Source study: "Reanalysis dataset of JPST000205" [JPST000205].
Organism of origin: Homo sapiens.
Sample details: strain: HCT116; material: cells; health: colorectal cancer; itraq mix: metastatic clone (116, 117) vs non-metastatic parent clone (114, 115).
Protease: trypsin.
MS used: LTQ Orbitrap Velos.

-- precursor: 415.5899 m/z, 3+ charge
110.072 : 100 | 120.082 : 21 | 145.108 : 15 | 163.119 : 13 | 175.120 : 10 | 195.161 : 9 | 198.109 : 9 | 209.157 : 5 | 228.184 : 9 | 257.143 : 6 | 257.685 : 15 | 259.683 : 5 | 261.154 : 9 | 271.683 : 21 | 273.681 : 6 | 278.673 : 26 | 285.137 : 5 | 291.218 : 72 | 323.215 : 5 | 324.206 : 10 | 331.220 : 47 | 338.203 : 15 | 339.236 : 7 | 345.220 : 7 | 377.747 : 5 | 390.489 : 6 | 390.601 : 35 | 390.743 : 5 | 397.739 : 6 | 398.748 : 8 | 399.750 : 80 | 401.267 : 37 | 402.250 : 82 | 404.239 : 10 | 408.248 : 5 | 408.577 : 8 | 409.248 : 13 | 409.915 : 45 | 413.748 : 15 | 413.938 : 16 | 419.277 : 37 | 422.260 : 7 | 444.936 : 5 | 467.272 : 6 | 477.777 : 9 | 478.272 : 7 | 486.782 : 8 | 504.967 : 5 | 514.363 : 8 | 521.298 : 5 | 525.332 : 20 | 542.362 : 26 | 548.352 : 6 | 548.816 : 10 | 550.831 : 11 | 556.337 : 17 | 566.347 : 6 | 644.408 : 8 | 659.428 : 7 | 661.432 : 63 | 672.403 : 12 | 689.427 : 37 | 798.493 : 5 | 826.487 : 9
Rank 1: (itraq4)-RLQFHQK(itraq4)
ID confidence: probable, 90%
Intensity explained: 59%
Protein match: Protein ITPRID2 (ITPRID2, P28290)
Residues: 144-150
Organism: Homo sapiens
Order taken from the database: R1-Q3
What each peak is: 110.072 = immonium H | 120.082 = immonium F | 257.143 = int. FH-CO | 271.683 = b3++ | 278.673 = y3++ | 285.137 = int. FH | 291.218 = y1+ | 345.220 = b4++ | 401.267 = y2-H2O+ | 402.250 = y2-NH3+ | 409.915 = parent-NH3+++ | 413.748 = b5++ | 419.277 = y2+ | 477.777 = b6++ | 514.363 = a3+ | 525.332 = b3-NH3+ | 542.362 = b3+ | 556.337 = y3+ | 661.432 = a4+ | 672.403 = b4-NH3+ | 689.427 = b4+ | 798.493 = a5+ | 826.487 = b5+